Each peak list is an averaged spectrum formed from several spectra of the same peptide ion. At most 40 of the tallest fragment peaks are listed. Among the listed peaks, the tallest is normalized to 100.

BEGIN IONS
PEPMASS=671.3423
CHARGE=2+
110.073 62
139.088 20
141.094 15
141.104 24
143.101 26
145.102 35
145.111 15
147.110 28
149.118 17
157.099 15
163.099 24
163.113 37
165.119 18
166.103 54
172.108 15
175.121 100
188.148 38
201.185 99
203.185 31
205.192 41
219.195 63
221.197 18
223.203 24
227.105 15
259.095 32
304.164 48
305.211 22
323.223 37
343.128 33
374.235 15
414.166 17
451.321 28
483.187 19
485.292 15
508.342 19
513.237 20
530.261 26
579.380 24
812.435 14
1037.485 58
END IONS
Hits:
1. [iTRAQ8plex]-C[Carbamidomethyl]SFLPEER | probable
Molecular formula: C51[13C]7H92N15[15N]O18S
Protein: Exodeoxyribonuclease III (xthA, P09030)
Order not shown by the fragments: C1-L4, P5-E6
Fragment annotation: 175.121 y1; 304.164 y2; 305.211 intact tag; 513.237 y4-NH3; 530.261 y4; 812.435 b4

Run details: Species sampled: Escherichia coli. Tandem mass spectra were obtained by HCD.